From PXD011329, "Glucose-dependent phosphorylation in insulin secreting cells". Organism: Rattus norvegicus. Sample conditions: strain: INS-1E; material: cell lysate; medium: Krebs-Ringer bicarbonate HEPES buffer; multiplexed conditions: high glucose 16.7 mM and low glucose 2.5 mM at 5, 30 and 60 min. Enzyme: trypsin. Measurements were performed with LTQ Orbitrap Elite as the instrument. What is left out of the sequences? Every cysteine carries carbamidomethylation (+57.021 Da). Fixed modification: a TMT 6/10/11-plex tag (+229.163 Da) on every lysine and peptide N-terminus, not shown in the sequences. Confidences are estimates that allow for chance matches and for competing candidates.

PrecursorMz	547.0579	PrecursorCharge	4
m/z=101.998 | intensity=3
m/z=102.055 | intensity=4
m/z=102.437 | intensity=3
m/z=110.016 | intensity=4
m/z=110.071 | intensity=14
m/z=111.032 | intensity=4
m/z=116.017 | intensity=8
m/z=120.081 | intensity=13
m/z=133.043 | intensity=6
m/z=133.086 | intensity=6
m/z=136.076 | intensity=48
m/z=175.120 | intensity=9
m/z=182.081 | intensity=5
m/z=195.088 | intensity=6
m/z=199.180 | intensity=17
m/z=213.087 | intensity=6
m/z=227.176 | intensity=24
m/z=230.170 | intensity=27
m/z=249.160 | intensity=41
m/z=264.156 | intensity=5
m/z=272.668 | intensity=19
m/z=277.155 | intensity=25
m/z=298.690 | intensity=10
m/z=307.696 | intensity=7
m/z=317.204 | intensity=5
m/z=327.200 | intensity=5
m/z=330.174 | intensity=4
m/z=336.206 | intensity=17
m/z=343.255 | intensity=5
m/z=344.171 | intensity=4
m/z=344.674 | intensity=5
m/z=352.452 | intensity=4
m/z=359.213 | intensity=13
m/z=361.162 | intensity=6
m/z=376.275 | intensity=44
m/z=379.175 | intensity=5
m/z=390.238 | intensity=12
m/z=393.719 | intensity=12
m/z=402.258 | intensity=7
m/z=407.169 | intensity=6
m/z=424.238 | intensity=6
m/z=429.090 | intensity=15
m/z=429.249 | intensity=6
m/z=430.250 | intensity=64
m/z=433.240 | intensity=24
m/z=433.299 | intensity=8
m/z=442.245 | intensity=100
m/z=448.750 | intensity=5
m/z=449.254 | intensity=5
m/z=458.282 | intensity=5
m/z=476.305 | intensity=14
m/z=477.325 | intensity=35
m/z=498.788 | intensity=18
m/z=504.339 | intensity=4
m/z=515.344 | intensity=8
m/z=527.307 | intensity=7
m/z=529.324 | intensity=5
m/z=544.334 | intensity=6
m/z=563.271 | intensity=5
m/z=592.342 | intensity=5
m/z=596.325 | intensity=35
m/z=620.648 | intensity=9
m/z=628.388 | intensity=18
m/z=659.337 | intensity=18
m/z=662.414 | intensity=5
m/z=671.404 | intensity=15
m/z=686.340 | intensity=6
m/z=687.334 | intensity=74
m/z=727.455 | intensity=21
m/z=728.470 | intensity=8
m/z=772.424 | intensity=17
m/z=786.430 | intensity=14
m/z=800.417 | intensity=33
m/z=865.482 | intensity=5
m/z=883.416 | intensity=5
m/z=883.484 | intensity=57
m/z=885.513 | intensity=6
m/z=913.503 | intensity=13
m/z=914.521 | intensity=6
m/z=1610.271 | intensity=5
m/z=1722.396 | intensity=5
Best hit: EAPCILIYIPDGHTK (secure)
Molecular formula: C94[13C]8H163N21[15N]2O27S; Monoisotopic mass: 2184.2019 Da; Share of listed intensity explained: 71%; Cleavages seen: 13 of 14; Residues the ladder does not order: I7-Y8
Peak assignments: 102.055 E immonium | 110.071 H immonium | 133.043 C(cam) immonium | 136.076 Y immonium | 195.088 internal GH | 199.180 internal IL-CO | 213.087 internal PD | 227.176 internal IL | 230.170 cleaved tag | 249.160 internal IY-CO | 277.155 internal IY | 298.690 y3-H2O++ | 307.696 y3++ | 327.200 y4-H2O++ | 336.206 y4++ | 359.213 b1 | 376.275 y1 | 390.238 internal LIY | 393.719 y5++ | 402.258 a2 | 407.169 internal PDGH | 430.250 b2 | 433.240 y6-H2O++ | 442.245 y6++ | 477.325 y2 | 498.788 y7++ | 527.307 b3 | 659.337 a4 | 671.404 y4 | 687.334 b4 | 772.424 a5 | 786.430 y5 | 800.417 b5 | 883.484 y6 | 885.513 a6 | 913.503 b6